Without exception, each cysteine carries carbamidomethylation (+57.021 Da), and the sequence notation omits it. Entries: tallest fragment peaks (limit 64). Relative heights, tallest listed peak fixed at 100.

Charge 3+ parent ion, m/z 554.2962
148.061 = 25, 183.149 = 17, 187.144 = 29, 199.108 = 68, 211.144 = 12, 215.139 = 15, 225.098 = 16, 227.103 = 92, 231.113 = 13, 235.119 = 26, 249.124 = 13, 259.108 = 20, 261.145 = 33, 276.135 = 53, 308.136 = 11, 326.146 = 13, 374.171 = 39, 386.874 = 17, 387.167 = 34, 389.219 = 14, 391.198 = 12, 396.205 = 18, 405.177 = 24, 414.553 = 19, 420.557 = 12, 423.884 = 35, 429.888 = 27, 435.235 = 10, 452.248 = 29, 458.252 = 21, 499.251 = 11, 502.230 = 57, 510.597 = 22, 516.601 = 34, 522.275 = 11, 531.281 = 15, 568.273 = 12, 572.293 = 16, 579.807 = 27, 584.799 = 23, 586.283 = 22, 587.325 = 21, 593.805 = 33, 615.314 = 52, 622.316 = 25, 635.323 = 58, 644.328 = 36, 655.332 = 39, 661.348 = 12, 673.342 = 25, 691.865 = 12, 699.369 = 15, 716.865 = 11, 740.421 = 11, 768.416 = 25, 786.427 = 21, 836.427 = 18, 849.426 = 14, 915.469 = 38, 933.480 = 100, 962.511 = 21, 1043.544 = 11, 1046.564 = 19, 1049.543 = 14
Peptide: IPEFQLPHLSHTIE
Reliability: highly likely
Other contenders: PEFQLPHLSHTIEI (less likely)
Modifications: none | Monoisotopic mass: 1659.8621 Da | Explained intensity: 43% | Cleavages seen: 11 of 13 | Protein's organism: Mus musculus | Stretches of unproven order: F4-Q5, H11-T12
Fragment ions under the best match: 148.061 y1, 261.145 y2, 499.251 y4, 586.283 y5, 699.369 y6, 836.427 y7, 933.480 y8, 1046.564 y9, 661.348 y11^2, 516.601 y13^3, 211.144 b2, 615.314 b5, 962.511 b8, 568.273 y5-H2O, 915.469 y8-H2O, 716.865 y12-H2O^2, 691.865 b12-H2O^2, 183.149 a2, 308.136 SHT-H2O internal, 326.146 SHT internal, 374.171 PEF internal, 387.167 EFQ-H2O internal, 389.219 FQL internal, 405.177 EFQ internal, 435.235 PHLS internal, 502.230 PEFQ internal, 572.293 PHLSH internal, 673.342 PHLSHT internal

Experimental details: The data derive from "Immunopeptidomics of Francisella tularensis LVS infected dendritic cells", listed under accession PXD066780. Enzyme: none (no digestion step). Measured on Q Exactive.